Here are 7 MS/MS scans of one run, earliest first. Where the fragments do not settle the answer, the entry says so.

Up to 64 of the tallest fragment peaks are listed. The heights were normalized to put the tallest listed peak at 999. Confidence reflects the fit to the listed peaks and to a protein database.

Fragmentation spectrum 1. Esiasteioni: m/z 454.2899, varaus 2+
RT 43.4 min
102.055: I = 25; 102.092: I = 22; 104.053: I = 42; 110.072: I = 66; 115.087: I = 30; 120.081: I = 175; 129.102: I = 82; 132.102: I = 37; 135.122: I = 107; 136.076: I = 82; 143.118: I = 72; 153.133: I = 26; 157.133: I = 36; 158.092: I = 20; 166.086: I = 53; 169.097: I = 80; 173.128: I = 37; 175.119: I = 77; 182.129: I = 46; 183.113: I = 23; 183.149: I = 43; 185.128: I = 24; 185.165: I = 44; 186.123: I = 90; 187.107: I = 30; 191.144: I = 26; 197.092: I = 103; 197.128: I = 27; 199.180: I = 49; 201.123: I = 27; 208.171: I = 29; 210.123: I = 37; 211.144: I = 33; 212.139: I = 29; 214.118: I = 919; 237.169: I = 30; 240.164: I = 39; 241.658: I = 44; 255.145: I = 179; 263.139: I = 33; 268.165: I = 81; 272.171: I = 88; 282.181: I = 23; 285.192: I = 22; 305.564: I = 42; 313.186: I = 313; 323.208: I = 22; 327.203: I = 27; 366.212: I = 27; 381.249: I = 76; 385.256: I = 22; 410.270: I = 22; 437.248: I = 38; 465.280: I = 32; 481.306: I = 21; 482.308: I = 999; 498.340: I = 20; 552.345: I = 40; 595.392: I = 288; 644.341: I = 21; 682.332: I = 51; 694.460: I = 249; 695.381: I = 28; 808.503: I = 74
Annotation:
| m/z | ion |
|---|---|
| 175.119 | y1+ +R |
| 272.171 | y2+ +P |
| 385.256 | y3+ +I |
| 498.340 | y4+ +L |
| 595.392 | y5+ +P |
| 185.128 | b2+ +AL |
| 313.186 | b3+ +Q |
| 158.092 | y1-NH3+ |
| 255.145 | y2-NH3+ |
| 157.133 | a2+ |
| 285.192 | a3+ |
Ranked matches: {"ALQPLIPR": "99%"}

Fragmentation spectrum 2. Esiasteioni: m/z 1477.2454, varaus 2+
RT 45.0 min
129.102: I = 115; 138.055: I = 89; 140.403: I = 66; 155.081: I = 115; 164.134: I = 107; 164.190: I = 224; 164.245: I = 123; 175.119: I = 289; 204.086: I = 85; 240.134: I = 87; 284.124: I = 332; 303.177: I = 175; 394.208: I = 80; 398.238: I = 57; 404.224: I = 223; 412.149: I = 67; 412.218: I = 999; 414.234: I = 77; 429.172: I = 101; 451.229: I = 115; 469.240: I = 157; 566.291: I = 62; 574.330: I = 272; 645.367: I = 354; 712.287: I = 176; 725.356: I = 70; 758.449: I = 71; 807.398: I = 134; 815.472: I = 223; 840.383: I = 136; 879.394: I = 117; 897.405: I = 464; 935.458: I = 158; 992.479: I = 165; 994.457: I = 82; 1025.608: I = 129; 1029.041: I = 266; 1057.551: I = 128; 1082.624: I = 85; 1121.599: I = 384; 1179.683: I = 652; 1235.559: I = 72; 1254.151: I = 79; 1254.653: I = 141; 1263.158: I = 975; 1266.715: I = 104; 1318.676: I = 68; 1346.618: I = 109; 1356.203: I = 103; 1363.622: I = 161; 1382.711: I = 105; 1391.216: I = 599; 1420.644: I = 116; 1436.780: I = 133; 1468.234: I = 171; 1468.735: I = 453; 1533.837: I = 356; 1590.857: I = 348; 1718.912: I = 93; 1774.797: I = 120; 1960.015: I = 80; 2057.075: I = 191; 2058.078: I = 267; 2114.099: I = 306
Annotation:
| m/z | ion |
|---|---|
| 175.119 | y1+ +R |
| 303.177 | y3+ +GA |
| 404.224 | y4+ +T |
| 574.330 | y6+ +GL |
| 645.367 | y7+ +A |
| 758.449 | y8+ +I |
| 815.472 | y9+ +G |
| 1025.608 | y11+ +PL |
| 1082.624 | y12+ +G |
| 1179.683 | y13+ +P |
| 1266.715 | y14+ +S |
| 1436.780 | y16+ +P(ox)G |
| 1533.837 | y17+ +P |
| 1590.857 | y18+ +G |
| 1718.912 | y19+ +Q |
| 1960.015 | y22+ +P(ox)GA |
| 2057.075 | y23+ +P |
| 1029.041 | y23++ |
| 2114.099 | y24+ +G |
| 1057.551 | y24++ |
| 1121.599 | y25++ +K |
| 1263.158 | y28++ +PGE |
| 1391.216 | y31++ +AGQ |
| 429.172 | b5+ |
| 712.287 | b8+ +PGE |
| 840.383 | b9+ +K |
| 897.405 | b10+ +G |
| 994.457 | b11+ +P |
| 1235.559 | b14+ +P(ox)GA |
| 1363.622 | b15+ +Q |
| 1420.644 | b16+ +G |
| 1774.797 | b20+ |
| 1254.151 | y28-H2O++ |
| 1254.653 | y28-NH3++ |
| 1318.676 | y29-NH3++ |
| 1382.711 | y31-NH3++ |
| 412.149 | b5-NH3+ |
| 879.394 | b10-H2O+ |
| 1468.234 | precursor-H2O++ |
| 1468.735 | precursor-NH3++ |
| 155.081 | int PG |
| 284.124 | int PGE |
| 412.218 | int PGEK |
| 469.240 | int PGEKG |
| 566.291 | int PGEKGP |
| 2058.078 | y23+ isotope |
Ranked matches: {"GDAGQPGEKGPP(ox)GAQGPP(ox)GSPGPLGIAGLTGAR": "70%", "none of these": "30%"}

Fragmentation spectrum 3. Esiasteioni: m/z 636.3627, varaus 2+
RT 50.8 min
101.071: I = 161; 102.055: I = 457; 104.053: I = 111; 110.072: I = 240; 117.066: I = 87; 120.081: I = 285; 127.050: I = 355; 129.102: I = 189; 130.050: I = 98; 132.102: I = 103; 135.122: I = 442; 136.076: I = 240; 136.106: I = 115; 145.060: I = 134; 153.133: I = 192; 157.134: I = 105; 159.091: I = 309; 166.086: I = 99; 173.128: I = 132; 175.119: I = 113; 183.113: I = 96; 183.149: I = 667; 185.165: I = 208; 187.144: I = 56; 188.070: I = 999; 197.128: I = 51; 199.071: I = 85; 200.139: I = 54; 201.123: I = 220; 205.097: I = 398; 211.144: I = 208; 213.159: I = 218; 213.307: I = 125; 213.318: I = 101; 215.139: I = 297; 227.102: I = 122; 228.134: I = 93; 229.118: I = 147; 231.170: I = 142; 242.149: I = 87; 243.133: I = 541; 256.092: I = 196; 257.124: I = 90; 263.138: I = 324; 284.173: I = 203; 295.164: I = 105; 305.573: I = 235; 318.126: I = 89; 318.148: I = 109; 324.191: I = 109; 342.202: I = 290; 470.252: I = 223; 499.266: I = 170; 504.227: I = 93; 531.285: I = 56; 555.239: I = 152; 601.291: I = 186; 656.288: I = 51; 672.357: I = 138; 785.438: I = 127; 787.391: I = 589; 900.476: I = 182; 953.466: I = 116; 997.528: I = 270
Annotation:
| m/z | ion |
|---|---|
| 132.102 | y1+ +L |
| 231.170 | y2+ +V |
| 672.357 | b6+ |
| 785.438 | b7+ +L |
| 213.159 | y2-H2O+ |
| 342.202 | y3-NH3+ |
| 470.252 | y4-NH3+ |
| 199.071 | b2-H2O+ |
| 101.071 | immonium Q |
| 102.055 | immonium E |
Ranked matches: {"TDKVEVLQQVL": "65%", "none of these": "35%"}

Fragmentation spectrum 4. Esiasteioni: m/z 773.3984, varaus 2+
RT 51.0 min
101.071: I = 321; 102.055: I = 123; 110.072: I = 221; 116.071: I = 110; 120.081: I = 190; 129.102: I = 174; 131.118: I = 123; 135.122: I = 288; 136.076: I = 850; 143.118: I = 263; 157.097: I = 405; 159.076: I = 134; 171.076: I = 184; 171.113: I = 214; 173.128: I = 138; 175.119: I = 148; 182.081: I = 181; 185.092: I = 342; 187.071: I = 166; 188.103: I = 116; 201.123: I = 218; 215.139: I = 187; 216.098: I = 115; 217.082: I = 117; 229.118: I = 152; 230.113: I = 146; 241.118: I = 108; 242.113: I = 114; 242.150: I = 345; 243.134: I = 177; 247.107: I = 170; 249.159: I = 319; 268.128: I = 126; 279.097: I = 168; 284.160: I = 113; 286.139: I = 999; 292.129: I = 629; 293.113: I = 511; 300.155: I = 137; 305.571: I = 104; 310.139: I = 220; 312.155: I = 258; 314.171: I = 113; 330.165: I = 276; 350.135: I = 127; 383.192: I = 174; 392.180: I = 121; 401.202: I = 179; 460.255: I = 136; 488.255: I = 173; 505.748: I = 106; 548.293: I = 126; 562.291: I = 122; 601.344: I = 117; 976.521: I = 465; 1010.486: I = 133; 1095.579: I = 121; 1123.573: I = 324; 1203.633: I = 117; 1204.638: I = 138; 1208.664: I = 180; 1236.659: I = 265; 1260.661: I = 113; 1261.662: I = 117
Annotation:
| m/z | ion |
|---|---|
| 182.081 | y1+ +Y |
| 310.139 | y2+ +Q |
| 1203.633 | y10+ |
| 1260.661 | y11+ +G |
| 185.092 | b2+ +SP |
| 286.139 | b3+ +T |
| 1010.486 | b10+ |
| 505.748 | b10++ |
| 1123.573 | b11+ +L |
| 562.291 | b11++ |
| 1236.659 | b12+ +L |
| 292.129 | y2-H2O+ |
| 293.113 | y2-NH3+ |
| 268.128 | b3-H2O+ |
| 157.097 | a2+ |
| 1095.579 | a11+ |
| 1208.664 | a12+ |
| 300.155 | int DAL |
| 383.192 | int GPLD |
| 101.071 | immonium Q |
| 136.076 | immonium Y |
| 1204.638 | y10+ isotope |
| 1261.662 | y11+ isotope |
Ranked matches: {"SPTGPLDRDALLQY": "99%"}

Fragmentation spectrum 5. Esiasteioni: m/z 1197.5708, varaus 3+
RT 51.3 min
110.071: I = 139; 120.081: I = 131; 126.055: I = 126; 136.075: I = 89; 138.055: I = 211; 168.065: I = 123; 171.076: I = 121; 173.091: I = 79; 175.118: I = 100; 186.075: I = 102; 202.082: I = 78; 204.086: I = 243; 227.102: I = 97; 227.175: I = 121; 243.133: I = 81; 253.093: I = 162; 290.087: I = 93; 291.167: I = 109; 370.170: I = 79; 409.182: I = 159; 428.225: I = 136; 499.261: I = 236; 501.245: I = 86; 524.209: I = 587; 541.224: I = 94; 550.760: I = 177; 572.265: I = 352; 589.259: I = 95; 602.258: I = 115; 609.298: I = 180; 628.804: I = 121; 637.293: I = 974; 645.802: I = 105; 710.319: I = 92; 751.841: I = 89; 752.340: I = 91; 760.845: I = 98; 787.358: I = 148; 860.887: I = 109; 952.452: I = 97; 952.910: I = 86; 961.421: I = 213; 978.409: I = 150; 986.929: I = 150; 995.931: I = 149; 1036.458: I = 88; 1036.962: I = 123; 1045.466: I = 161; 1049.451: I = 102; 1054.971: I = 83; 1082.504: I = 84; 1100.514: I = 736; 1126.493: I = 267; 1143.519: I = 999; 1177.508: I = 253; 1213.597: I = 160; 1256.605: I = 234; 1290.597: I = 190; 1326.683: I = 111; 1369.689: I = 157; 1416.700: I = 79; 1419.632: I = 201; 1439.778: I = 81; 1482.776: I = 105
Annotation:
| m/z | ion |
|---|---|
| 291.167 | y3+ +SGK |
| 428.225 | y4+ +H |
| 499.261 | y5+ +A |
| 409.182 | b4+ |
| 524.209 | b5+ +D |
| 637.293 | b6+ +I |
| 978.409 | b9+ +PED |
| 1049.451 | b10+ +A |
| 1177.508 | b11+ +Q |
| 589.259 | b11++ |
| 1290.597 | b12+ +L |
| 645.802 | b12++ |
| 1419.632 | b13+ +E |
| 710.319 | b13++ |
| 760.845 | b14++ +T |
| 860.887 | b16++ +AE |
| 1054.971 | b20++ |
| 751.841 | b14-H2O++ |
| 752.340 | b14-NH3++ |
| 787.358 | b15-H2O++ |
| 952.910 | b18-H2O++ |
| 609.298 | a6+ |
| 541.224 | int PEDAQ |
| 110.071 | immonium H |
Ranked matches: {"DGVHDIPEDAQLETAEN(deam)SSVIIIPEC(cam)TRAHSGK as its M+1 isotope": "70%", "DGVHDIPEDAQLETAENSSVIIIPEC(cam)TRAHSGK as its M+2 isotope": "15%"}
Deamidation and a 13C precursor both add about 1 Da.

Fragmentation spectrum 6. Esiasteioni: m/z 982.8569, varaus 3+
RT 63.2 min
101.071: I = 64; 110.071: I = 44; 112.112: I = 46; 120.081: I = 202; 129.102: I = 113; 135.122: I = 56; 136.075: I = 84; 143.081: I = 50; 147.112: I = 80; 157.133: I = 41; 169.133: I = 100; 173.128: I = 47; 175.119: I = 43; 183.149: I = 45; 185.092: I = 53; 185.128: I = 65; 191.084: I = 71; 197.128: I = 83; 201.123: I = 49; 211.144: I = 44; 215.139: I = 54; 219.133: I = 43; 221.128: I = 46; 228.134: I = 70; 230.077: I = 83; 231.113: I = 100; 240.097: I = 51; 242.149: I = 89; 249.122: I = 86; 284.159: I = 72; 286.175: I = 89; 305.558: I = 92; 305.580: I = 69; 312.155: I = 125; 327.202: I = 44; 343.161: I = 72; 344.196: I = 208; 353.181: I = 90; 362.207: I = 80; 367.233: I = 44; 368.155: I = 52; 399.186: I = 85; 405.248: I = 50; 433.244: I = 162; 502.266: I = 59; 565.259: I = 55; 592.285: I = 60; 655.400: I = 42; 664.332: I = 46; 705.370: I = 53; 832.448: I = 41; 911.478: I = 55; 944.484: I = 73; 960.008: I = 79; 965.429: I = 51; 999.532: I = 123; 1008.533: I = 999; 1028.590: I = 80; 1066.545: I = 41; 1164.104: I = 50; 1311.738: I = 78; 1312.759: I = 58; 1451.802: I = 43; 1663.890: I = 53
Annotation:
| m/z | ion |
|---|---|
| 147.112 | y1+ +K |
| 1451.802 | y12+ |
| 1663.890 | y14+ +PD |
| 832.448 | y14++ |
| 911.478 | y16++ +GT |
| 960.008 | y17++ +P |
| 1008.533 | y18++ +P |
| 1164.104 | y21++ +PVD |
| 249.122 | b2+ +FT |
| 362.207 | b3+ +L |
| 433.244 | b4+ +A |
| 129.102 | y1-H2O+ |
| 999.532 | y18-H2O++ |
| 231.113 | b2-H2O+ |
| 344.196 | b3-H2O+ |
| 221.128 | a2+ |
| 405.248 | a4+ |
| 157.133 | int LA-CO |
| 169.133 | int PV-CO |
| 173.128 | int VT-CO |
| 185.092 | int SP |
| 185.128 | int LA |
| 197.128 | int PV |
| 201.123 | int VT |
| 215.139 | int TL |
| 284.159 | int VSP |
| 286.175 | int TLA |
| 312.155 | int PVD |
| 353.181 | int PPGT |
| 399.186 | int SPVD |
| 565.259 | int PPGTPD |
| 120.081 | immonium F |
| 136.075 | immonium Y |
Ranked matches: {"FTLAVSPVDPPGTPDYIDVTRETITLK as its M+1 isotope": "90%"}

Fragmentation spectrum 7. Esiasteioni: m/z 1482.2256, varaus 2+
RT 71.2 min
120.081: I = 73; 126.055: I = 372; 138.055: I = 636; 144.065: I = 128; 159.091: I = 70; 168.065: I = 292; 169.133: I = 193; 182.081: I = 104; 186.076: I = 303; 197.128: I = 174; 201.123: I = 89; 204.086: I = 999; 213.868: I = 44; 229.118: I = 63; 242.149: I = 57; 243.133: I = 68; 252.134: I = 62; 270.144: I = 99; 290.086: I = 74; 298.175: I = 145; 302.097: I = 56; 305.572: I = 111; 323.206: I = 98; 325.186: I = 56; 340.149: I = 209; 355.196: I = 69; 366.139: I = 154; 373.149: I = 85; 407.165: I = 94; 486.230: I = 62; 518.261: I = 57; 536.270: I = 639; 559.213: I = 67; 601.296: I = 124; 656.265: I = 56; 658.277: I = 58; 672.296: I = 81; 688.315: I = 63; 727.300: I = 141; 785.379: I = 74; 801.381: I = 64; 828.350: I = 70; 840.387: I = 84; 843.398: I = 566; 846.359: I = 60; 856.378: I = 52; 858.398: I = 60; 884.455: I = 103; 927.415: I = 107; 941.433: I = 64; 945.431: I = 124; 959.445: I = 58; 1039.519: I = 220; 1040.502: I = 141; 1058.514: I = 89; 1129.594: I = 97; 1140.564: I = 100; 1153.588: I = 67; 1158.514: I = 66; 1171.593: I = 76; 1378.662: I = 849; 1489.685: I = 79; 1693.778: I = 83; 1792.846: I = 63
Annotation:
| m/z | ion |
|---|---|
| 182.081 | y1+ +Y |
| 340.149 | y3+ +TG |
| 536.270 | y5+ +PV |
| 1378.662 | y13+ |
| 1693.778 | y15+ +WE |
| 1792.846 | y16+ +V |
| 201.123 | b2+ +VT |
| 688.315 | b7+ |
| 945.431 | b9+ +WA |
| 1058.514 | b10+ +I |
| 1171.593 | b11+ +L |
| 518.261 | y5-H2O+ |
| 1489.685 | y14-H2O+ |
| 270.144 | b3-H2O+ |
| 856.378 | b8-H2O+ |
| 927.415 | b9-H2O+ |
| 1040.502 | b10-H2O+ |
| 1153.588 | b11-H2O+ |
| 298.175 | int PVT |
| 302.097 | int GED |
| 323.206 | int PPK |
| 325.186 | int QPV |
| 355.196 | int PVTG |
| 373.149 | int DWA |
| 486.230 | int DWAI |
| 601.296 | int PPKYD |
| 159.091 | immonium W |
Ranked matches: {"VTSVGEDWAILVWEPPKYDGGQPVTGY": "90%"}

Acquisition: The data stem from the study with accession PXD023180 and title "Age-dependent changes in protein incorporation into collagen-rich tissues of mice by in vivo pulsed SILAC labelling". Sample origin: Mus musculus. Male mice were fed a heavy-lysine SILAC diet for 3-week pulses at different ages (weaning to 7 weeks, with or without a 3-week light chase; 12–15 weeks; 42–45 weeks). The study measured new protein incorporation into cartilage, bone, skin and plasma to follow proteome turnover during skeletal growth and ageing. Protein digestion was performed with trypsin. Fragmentation | HCD.